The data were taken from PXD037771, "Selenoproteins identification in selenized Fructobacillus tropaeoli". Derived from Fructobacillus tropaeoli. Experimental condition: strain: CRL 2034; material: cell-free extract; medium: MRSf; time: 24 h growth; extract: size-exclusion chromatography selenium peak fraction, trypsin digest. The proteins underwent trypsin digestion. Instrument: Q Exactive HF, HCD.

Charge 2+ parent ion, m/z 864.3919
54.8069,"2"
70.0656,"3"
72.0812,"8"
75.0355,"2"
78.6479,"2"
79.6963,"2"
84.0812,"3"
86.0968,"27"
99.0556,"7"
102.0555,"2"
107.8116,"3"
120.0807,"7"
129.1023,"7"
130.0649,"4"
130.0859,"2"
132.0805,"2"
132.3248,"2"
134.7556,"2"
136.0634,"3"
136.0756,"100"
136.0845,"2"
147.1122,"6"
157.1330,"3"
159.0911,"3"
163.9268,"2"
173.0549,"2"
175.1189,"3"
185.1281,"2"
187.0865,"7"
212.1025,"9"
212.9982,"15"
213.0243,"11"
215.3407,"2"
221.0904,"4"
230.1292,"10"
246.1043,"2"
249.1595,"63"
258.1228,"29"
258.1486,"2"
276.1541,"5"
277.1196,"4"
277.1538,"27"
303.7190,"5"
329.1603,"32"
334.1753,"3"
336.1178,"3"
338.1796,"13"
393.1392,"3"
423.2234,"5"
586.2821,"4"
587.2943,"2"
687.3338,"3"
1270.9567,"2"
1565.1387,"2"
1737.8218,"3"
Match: AWAIFEEQENGDYR
ID confidence: 65%
Annotation: 86.0968 (imm L/I), 102.0555 (imm E), 120.0807 (imm F), 136.0756 (imm Y), 157.1330 (internal-AI-CO), 159.0911 (imm W), 173.0549 (internal-GD), 175.1189 (y1), 185.1281 (internal-AI), 230.1292 (a2), 258.1228 (b2), 277.1196 (internal-FE), 329.1603 (b3), 336.1178 (internal-GDY), 338.1796 (y2)